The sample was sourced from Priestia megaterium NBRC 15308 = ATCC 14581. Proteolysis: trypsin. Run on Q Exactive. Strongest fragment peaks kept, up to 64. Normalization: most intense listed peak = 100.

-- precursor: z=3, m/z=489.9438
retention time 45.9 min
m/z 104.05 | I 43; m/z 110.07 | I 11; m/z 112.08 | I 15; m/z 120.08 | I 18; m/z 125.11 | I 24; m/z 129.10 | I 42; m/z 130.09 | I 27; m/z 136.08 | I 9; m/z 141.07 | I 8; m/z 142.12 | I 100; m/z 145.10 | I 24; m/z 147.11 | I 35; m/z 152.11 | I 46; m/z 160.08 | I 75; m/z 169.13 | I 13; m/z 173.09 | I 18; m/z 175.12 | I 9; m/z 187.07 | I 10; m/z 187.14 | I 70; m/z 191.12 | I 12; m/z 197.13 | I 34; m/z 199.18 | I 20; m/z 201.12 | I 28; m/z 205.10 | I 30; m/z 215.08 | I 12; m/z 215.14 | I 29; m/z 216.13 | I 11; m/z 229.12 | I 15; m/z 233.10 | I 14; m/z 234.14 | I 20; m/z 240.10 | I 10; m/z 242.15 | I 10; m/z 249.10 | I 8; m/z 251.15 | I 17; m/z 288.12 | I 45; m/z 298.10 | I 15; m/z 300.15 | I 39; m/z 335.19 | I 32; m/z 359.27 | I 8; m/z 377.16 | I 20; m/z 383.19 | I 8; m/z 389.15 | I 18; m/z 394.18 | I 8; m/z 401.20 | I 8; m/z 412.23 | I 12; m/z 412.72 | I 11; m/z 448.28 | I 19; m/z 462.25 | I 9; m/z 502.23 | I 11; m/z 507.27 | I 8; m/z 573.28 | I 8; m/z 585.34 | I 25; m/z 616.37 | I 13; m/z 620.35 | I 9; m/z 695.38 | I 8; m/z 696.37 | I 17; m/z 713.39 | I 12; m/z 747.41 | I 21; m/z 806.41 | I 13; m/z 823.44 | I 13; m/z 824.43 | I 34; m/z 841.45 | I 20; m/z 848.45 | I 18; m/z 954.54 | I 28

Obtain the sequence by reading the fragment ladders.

Precursor at m/z 489.9438 and 3+, hence neutral mass 1466.810 Da.

y series, reading in from the C-terminus, initial value water plus a proton (19.018):
y1 147.11: +128.09 = K
y2 234.14: +87.03 = S
y3 335.19: +101.05 = T
y4 448.28: +113.09 = L/I
y5 585.34: +137.06 = H
y6 713.39: +128.05 = Q
y7 841.45: +128.06 = Q
y8 954.54: +113.09 = L/I
Interval from the last y ion to the full peptide (MH+): 513.28 = residues not identified by this step

b ladder, read from the N-terminal end, beginning with a proton (1.007):
b2 215.14: +214.13 = a gap that may be L/I + T (this step gives no order)
b 401.20: +186.06 = a gap that may be W, or A + D, or E + G (this step gives no order)

Across the two ladders, b 401.20 to the complement of y 954.54: 113.08 = L/I

That gives [gap 214.13][gap 186.06]LLQQHLTSK; these steps do not settle the rest. L is written for L/I.

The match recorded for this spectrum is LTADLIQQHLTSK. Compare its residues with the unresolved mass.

214.13 Da is LT, whose residues add up to 214.132.
186.06 Da is AD, whose residues add up to 186.064.
Whole peptide: calculated 1466.809 Da, measured 1466.810.

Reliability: 0.99
Assigned peaks: 147.11 [y(1) +K]; 234.14 [y(2) +S]; 335.19 [y(3) +T]; 448.28 [y(4) +L]; 585.34 [y(5) +H]; 713.39 [y(6) +Q]; 841.45 [y(7) +Q]; 954.54 [y(8) +I]; 215.14 [b(2) +LT]; 401.20 [b(4) +AD]; 129.10 [y(1)-H2O]; 130.09 [y(1)-NH3]; 216.13 [y(2)-H2O]; 695.38 [y(6)-H2O]; 696.37 [y(6)-NH3]; 823.44 [y(7)-H2O]; 824.43 [y(7)-NH3]; 412.23 [y(7)-H2O++]; 412.72 [y(7)-NH3++]; 197.13 [b(2)-H2O]; 383.19 [b(4)-H2O]; 187.14 [a(2)]; 288.12 [internal TAD]; 300.15 [internal ADL]; 394.18 [internal QQH]; 507.27 [internal IQQH]; 110.07 [imm(H)]